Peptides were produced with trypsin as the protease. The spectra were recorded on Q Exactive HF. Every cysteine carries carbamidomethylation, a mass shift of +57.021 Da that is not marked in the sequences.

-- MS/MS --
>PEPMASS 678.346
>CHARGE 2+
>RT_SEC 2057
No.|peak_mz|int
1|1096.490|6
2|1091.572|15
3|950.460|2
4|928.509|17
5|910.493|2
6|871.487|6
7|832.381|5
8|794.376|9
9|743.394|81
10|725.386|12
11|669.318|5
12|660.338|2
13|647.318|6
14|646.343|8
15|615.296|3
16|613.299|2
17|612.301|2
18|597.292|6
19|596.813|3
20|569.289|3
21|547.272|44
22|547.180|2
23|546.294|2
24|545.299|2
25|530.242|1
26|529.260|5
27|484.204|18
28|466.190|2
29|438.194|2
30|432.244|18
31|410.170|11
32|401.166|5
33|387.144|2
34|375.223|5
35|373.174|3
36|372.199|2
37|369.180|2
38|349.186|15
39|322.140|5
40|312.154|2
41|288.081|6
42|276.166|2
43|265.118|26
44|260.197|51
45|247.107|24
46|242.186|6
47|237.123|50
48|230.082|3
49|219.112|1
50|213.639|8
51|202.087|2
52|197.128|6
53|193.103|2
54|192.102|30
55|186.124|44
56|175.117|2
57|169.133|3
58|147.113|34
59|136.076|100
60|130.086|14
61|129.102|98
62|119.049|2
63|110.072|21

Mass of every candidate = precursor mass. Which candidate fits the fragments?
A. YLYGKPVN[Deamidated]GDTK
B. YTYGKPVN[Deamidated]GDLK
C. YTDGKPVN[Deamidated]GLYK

B = YTYGKPVN[Deamidated]GDLK.

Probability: 99%
Labelled peaks: {"imm Y": 136.076, "y1-H2O": 129.102, "y7": 743.394, "y2": 260.197, "a2": 237.123, "GK internal": 186.124, "y5": 547.272, "y1": 147.113, "b2": 265.118, "b2-H2O": 247.107, "PVN[Deamidated]GD internal": 484.204, "y4": 432.244, "y9": 928.509, "YGK internal": 349.186, "y10": 1091.572, "y1-NH3": 130.086, "y7-H2O": 725.386, "b3-H2O": 410.170, "y6": 646.343, "N[Deamidated]GD internal": 288.081, "PV internal": 197.128, "y2-H2O": 242.186, "y8": 871.487, "b10": 1096.490, "TYG internal": 322.140, "N[Deamidated]GDL internal": 401.166, "y3": 375.223, "y5-H2O": 529.260, "PV-CO internal": 169.133, "y11 2+": 596.813, "b5": 613.299, "y10 2+": 546.294, "y9-H2O": 910.493, "PVN[Deamidated]G internal": 369.180, "PVN[Deamidated] internal": 312.154, "y7 2+": 372.199, "y5-NH3": 530.242}